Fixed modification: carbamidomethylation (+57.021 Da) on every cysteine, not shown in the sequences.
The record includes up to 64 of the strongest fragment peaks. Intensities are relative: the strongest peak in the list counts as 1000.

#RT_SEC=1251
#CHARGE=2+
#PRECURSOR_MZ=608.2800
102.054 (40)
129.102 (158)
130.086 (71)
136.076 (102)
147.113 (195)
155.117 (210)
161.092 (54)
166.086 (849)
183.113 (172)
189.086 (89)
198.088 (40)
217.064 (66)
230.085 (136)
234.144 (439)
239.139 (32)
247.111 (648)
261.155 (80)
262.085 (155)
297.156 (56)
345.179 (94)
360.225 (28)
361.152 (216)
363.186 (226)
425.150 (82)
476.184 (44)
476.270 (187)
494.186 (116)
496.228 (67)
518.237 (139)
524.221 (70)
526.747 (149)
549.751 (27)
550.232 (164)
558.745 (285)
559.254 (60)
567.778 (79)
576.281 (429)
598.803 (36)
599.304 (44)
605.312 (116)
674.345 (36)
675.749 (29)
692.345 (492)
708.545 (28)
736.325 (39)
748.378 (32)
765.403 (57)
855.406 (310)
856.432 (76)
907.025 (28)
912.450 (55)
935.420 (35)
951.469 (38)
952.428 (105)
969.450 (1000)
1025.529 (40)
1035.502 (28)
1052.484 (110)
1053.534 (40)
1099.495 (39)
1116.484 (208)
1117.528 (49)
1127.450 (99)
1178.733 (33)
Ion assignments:
102.054: imm. E
129.102: y1-H2O
130.086: y1-NH3
136.076: imm. Y
147.113: y1
183.113: b2-CH4SO
234.144: y2
247.111: b2
262.085: int M[Oxidation]N
297.156: b3-CH4SO
345.179: y3-H2O
361.152: b3
363.186: y3
425.150: int M[Oxidation]NY
476.270: y4
494.186: int NYSE
526.747: y9-CH4SO^2
550.232: y9-NH3^2
558.745: y9^2
576.281: precursor-CH4SO^2
605.312: y5
692.345: y6
855.406: y7
952.428: y8-NH3
969.450: y8
1052.484: y9-CH4SO
1116.484: y9
Sequence: VM[Oxidation]NYSEIESK
Conf.: confident
Mods: oxidation on M2; Elemental formula: C51H82N12O20S; Error: -2.8 ppm; Explained intensity: 68%; Bonds covered: 9 of 9; Protein match: Clathrin interactor 1 (CLINT1, Q14677); Protein positions: 18-27; Taxon: Homo sapiens

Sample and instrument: Taxonomy: Homo sapiens. Which fragmentation method? HCD.